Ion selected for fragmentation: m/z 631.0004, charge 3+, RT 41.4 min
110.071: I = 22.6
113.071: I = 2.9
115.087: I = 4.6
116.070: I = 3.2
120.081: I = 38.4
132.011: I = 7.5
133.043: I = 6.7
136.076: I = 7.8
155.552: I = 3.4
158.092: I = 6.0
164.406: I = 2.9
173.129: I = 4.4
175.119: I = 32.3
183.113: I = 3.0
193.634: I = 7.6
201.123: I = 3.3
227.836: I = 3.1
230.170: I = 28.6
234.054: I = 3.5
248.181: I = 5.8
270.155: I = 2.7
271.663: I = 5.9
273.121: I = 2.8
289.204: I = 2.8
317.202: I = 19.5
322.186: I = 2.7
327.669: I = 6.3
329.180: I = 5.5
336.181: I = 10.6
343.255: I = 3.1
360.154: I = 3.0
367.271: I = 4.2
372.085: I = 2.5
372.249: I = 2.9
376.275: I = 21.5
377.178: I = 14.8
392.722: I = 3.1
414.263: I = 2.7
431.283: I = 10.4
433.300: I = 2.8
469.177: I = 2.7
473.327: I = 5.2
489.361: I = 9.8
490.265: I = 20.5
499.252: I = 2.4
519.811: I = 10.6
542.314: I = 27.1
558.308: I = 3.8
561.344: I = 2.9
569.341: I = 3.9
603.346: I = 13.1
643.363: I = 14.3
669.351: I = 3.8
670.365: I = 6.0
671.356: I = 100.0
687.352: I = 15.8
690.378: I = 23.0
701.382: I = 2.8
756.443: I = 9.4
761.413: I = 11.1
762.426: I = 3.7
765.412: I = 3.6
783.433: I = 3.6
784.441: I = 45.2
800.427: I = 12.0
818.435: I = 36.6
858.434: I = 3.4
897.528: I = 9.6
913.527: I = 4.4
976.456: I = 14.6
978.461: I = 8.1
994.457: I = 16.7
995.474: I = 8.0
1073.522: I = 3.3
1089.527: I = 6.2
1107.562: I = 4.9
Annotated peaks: nothing assigned
First choice: unidentified

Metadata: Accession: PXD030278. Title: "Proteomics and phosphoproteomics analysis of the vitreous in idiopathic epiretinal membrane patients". The sample was obtained from Homo sapiens. Sample conditions: material: vitreous humor. Protein cleavage by trypsin. Measured on Orbitrap Exploris 480 (HCD).